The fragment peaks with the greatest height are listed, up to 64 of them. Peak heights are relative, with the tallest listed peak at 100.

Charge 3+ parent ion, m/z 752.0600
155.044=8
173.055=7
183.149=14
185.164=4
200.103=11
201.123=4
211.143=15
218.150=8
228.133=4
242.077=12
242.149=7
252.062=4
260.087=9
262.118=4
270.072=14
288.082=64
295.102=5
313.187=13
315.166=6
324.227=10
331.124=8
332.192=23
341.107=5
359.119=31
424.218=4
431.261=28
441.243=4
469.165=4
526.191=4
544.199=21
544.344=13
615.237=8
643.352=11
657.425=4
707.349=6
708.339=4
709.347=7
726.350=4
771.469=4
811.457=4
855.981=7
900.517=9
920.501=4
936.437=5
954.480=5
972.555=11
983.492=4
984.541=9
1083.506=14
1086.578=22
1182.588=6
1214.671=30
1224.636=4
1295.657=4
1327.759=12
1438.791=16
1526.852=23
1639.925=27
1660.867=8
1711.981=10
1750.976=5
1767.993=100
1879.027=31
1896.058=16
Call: [Formyl]-SGDAQGALAQLKDAENLIVNAK (likely, 80%) / S[Formyl]GDAQGALAQLKDAENLIVNAK (unlikely, 10%)
These differ only in where the modification sits.
Peak labels, taking the likeliest candidate:
y17+: 1767.993
b3+: 288.082
b4+: 359.119
y18-NH3+: 1879.027
y11+: 1214.671
y4+: 431.261
y15+: 1639.925
y3+: 332.192
y14+: 1526.852
y10+: 1086.578
b6+: 544.199
y18+: 1896.058
y13-NH3+: 1438.791
b3-H2O+: 270.072
y5+: 544.344
internal LAQ: 313.187
y12+: 1327.759
internal AQ: 200.103
a3+: 260.087
y8+: 900.517
a4+: 331.124
b2-H2O+: 155.044
y2+: 218.150
b7+: 615.237
internal QL: 242.149
b2+: 173.055
y3-NH3+: 315.166
y17-NH3+: 1750.976
b4-H2O+: 341.107
y6+: 657.425
y2-NH3+: 201.123
b5-H2O+: 469.165
y7+: 771.469
b6-H2O+: 526.191
internal NL: 228.133

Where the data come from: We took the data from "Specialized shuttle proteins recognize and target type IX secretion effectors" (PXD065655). Material from Flavobacterium johnsoniae was analysed. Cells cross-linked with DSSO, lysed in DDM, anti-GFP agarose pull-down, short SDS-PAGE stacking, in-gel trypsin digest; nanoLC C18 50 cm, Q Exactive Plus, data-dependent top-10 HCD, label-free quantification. Conditions of this sample: strain: CJ1827 (streptomycin-resistant derivative of ATCC 17061); material: cell lysate; medium: Casitone Yeast Extract (CYE); extract: anti-GFP co-immunoprecipitation after DSSO cross-linking. Proteins were proteolysed with trypsin. The mass spectrometer was Q Exactive Plus. Multiply charged fragments may be listed at their singly charged m/z, since the data were charge-deconvoluted.